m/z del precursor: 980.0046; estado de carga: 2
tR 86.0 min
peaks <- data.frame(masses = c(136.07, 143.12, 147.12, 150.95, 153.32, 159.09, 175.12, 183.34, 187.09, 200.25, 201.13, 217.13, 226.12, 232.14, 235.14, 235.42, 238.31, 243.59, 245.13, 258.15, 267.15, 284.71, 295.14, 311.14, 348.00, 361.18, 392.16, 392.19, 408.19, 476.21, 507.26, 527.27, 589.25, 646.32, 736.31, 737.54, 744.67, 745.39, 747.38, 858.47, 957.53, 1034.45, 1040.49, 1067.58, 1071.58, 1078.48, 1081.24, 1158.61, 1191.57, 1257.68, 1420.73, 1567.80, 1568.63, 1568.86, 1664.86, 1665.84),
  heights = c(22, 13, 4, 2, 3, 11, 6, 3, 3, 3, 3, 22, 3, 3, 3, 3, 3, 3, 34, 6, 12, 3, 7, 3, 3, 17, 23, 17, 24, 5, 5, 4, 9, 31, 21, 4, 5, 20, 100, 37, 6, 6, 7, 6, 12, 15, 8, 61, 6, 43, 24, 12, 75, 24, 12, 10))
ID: FFPFYVSNVLVGLDEGR (confident)
Modified residues: none
Calculated monoisotopic mass: 1957.9938 Da
Error: +0.4 ppm
Matched intensity: 53%
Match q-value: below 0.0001
Source protein: Proteasome subunit beta (G4VAQ6)
Organism: Schistosoma mansoni
Observed mass: 1957.995 Da
Stretches of unproven order: G12-L13
Peak identities:
136.07	imm. Y
175.12	y1
217.13	internal FP-CO
232.14	y2
245.13	internal FP
267.15	a2
295.14	b2
311.14	internal FY
361.18	y3
392.19	b3
408.19	internal PFY
476.21	y4
507.26	internal PFYV
646.32	y6
745.39	y7
858.47	y8
957.53	y9
1071.58	y10
1158.61	y11
1257.68	y12
1420.73	y13
1567.80	y14
1664.86	y15

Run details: The sample is from Schistosoma mansoni. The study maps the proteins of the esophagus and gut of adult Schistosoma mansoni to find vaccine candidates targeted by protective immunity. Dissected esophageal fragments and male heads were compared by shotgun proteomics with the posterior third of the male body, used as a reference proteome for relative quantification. The sample: material: esophageal fragment; time: adult, 45 days after mouse infection. The digest was prepared with trypsin.